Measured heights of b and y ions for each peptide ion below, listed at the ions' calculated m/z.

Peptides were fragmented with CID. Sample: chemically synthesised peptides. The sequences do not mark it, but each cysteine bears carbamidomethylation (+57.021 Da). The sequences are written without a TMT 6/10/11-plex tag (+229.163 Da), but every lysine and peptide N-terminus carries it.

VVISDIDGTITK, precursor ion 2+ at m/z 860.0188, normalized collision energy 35
329.239 / 260 [b1]
376.276 / 160 [y1]
428.307 / 400 [b2]
477.323 / 210 [y2]
541.391 / 250 [b3]
590.407 / 110 [y3]
628.423 / 100 [b4]
646.369 / 30 [y10++]
691.455 / 50 [y4]
743.450 / 759 [b5]
748.477 / 999 [y5]
863.504 / 20 [y6]
971.561 / 809 [b7]
976.588 / 470 [y7]
1028.583 / 40 [b8]
1091.615 / 100 [y8]
1129.630 / 70 [b9]
1178.647 / 390 [y9]
1242.714 / 50 [b10]
1291.731 / 210 [y10]
1343.762 / 60 [b11]
1390.799 / 230 [y11]

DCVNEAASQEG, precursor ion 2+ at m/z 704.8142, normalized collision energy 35
333.140 / 53 [y3]
345.197 / 158 [b1]
420.173 / 289 [y4]
491.210 / 105 [y5]
562.247 / 105 [y6]
604.296 / 105 [b3]
718.339 / 79 [b4]
805.332 / 53 [y8]
847.382 / 184 [b5]
918.419 / 316 [b6]
989.456 / 999 [b7]
1076.488 / 263 [b8]
1204.547 / 131 [b9]

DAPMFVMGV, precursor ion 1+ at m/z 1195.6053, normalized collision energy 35
345.197 / 60 [b1]
416.234 / 140 [b2]
513.287 / 50 [b3]
644.328 / 250 [b4]
780.378 / 90 [y7]
791.396 / 829 [b5]
851.415 / 100 [y8]
890.464 / 999 [b6]
1021.505 / 769 [b7]
1078.526 / 330 [b8]

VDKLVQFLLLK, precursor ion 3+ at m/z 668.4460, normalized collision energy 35
301.726 / 20 [y3++]
329.239 / 90 [b1]
376.276 / 300 [y1]
401.265 / 60 [b3++]
431.802 / 10 [y5++]
444.266 / 889 [b2]
457.807 / 100 [b4++]
489.360 / 370 [y2]
495.831 / 20 [y6++]
507.342 / 350 [b5++]
545.365 / 20 [y7++]
571.371 / 490 [b6++]
602.444 / 340 [y3]
644.905 / 529 [b7++]
701.447 / 619 [b8++]
715.528 / 190 [y4]
757.989 / 599 [b9++]
780.536 / 999 [y9++]
801.523 / 110 [b3]
814.531 / 150 [b10++]
838.050 / 450 [y10++]
862.596 / 150 [y5]
914.608 / 130 [b4]
990.655 / 100 [y6]
1013.676 / 10 [b5]
1089.723 / 40 [y7]
1141.734 / 10 [b6]
1202.807 / 30 [y8]
1401.887 / 20 [b8]

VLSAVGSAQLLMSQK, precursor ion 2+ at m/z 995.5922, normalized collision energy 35
329.239 / 210 [b1]
376.276 / 240 [y1]
442.323 / 260 [b2]
504.334 / 150 [y2]
529.355 / 320 [b3]
591.366 / 420 [y3]
600.392 / 529 [b4]
695.900 / 10 [y11++]
699.460 / 729 [b5]
722.407 / 500 [y4]
756.482 / 260 [b6]
835.491 / 370 [y5]
843.514 / 300 [b7]
914.551 / 190 [b8]
948.575 / 260 [y6]
1042.609 / 250 [b9]
1076.634 / 350 [y7]
1147.671 / 240 [y8]
1155.693 / 320 [b10]
1234.703 / 210 [y9]
1268.778 / 260 [b11]
1291.724 / 999 [y10]
1390.793 / 360 [y11]
1399.818 / 150 [b12]
1461.830 / 190 [y12]
1486.850 / 60 [b13]
1548.862 / 260 [y13]
1614.909 / 50 [b14]
1661.946 / 230 [y14]

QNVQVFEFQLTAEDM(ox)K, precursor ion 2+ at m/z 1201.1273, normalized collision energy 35
358.229 / 84 [b1]
376.276 / 108 [y1]
472.272 / 253 [b2]
523.311 / 541 [y2]
571.340 / 505 [b3]
638.338 / 169 [y3]
699.399 / 879 [b4]
767.381 / 144 [y4]
798.467 / 999 [b5]
838.418 / 241 [y5]
939.465 / 445 [y6]
945.536 / 578 [b6]
1022.517 / 24 [y15++]
1052.550 / 325 [y7]
1074.578 / 999 [b7]
1180.608 / 313 [y8]
1221.646 / 409 [b8]
1327.677 / 493 [y9]
1349.705 / 493 [b9]
1456.719 / 265 [y10]
1462.789 / 578 [b10]
1563.837 / 253 [b11]
1603.787 / 626 [y11]
1634.874 / 96 [b12]
1702.856 / 180 [y12]
1763.917 / 301 [b13]
1830.915 / 229 [y13]
1878.943 / 975 [b14]
1929.983 / 60 [y14]

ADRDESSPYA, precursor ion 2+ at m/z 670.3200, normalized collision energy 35
253.118 / 50 [y2]
301.207 / 30 [b1]
350.171 / 210 [y3]
408.706 / 150 [b5++]
416.234 / 210 [b2]
437.203 / 40 [y4]
452.222 / 100 [b6++]
495.738 / 230 [b7++]
520.220 / 20 [y9++]
524.235 / 10 [y5]
544.265 / 210 [b8++]
572.335 / 60 [b3]
625.796 / 999 [b9++]
653.278 / 210 [y6]
687.362 / 170 [b4]
816.405 / 40 [b5]
903.437 / 50 [b6]
924.406 / 160 [y8]
990.469 / 160 [b7]
1039.433 / 40 [y9]

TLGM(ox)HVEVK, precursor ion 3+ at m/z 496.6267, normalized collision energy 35
352.231 / 10 [y4++]
376.276 / 60 [y1]
393.212 / 190 [b5++]
420.761 / 30 [y5++]
442.747 / 80 [b6++]
444.302 / 20 [b2]
475.344 / 999 [y2]
507.268 / 60 [b7++]
522.789 / 30 [y7++]
556.802 / 30 [b8++]
604.387 / 190 [y3]
648.359 / 30 [b4]
703.455 / 40 [y4]
785.418 / 20 [b5]

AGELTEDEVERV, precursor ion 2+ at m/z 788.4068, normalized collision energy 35
274.187 / 111 [y2]
301.207 / 611 [b1]
373.688 / 111 [y6++]
487.271 / 166 [b3]
502.298 / 999 [y4]
600.355 / 222 [b4]
609.796 / 111 [y10++]
631.341 / 666 [y5]
701.403 / 111 [b5]
729.867 / 333 [b11++]
746.368 / 166 [y6]
830.446 / 166 [b6]
945.473 / 777 [b7]
976.458 / 55 [y8]
1074.515 / 222 [b8]
1089.542 / 166 [y9]
1173.584 / 111 [b9]
1275.606 / 111 [y11]
1302.626 / 111 [b10]

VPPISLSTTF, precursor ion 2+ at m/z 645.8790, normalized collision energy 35
267.134 / 143 [y2]
329.239 / 500 [b1]
455.214 / 71 [y4]
568.298 / 71 [y5]
636.428 / 999 [b4]
723.460 / 71 [b5]
836.544 / 214 [b6]
923.576 / 143 [b7]
962.519 / 785 [y9]
1024.624 / 214 [b8]

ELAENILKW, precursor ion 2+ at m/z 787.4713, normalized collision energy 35
359.213 / 180 [b1]
472.297 / 140 [b2]
543.334 / 150 [b3]
562.355 / 160 [y2]
672.377 / 220 [b4]
675.439 / 160 [y3]
685.426 / 999 [b8++]
899.504 / 200 [b6]
902.566 / 120 [y5]
1012.588 / 200 [b7]
1031.609 / 100 [y6]
1102.646 / 110 [y7]
1215.730 / 110 [y8]

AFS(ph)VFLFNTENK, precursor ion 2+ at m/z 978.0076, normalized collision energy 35
301.207 / 170 [b1]
376.276 / 579 [y1]
448.276 / 380 [b2]
490.319 / 549 [y2]
491.264 / 70 [y6++]
615.274 / 60 [b3]
619.361 / 180 [y3]
621.340 / 10 [y8++]
714.343 / 20 [b4]
720.409 / 360 [y4]
754.373 / 20 [y10++]
827.908 / 20 [y11++]
834.452 / 869 [y5]
861.411 / 490 [b5]
981.520 / 220 [y6]
1094.604 / 739 [y7]
1121.563 / 280 [b7]
1235.606 / 150 [b8]
1241.673 / 999 [y8]
1336.654 / 30 [b9]
1340.741 / 769 [y9]
1465.697 / 80 [b10]
1507.740 / 80 [y10]
1579.740 / 50 [b11]
1654.808 / 70 [y11]

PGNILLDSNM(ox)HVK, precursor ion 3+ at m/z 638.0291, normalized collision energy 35
306.705 / 110 [y3++]
376.276 / 470 [y1]
380.223 / 70 [y4++]
384.244 / 20 [b2]
437.244 / 20 [y5++]
475.344 / 290 [y2]
480.760 / 460 [y6++]
498.287 / 50 [b3]
538.274 / 50 [y7++]
594.816 / 60 [y8++]
611.371 / 999 [b4]
612.403 / 310 [y3]
651.358 / 60 [y9++]
707.900 / 20 [y10++]
719.372 / 200 [b11++]
724.456 / 140 [b5]
759.438 / 40 [y4]
764.921 / 20 [y11++]
768.906 / 130 [b12++]
793.432 / 10 [y12++]
837.540 / 100 [b6]
873.481 / 10 [y5]
952.567 / 370 [b7]
960.513 / 10 [y6]
1039.599 / 30 [b8]
1075.540 / 10 [y7]
1153.641 / 50 [b9]
1300.677 / 40 [b10]
1301.708 / 30 [y9]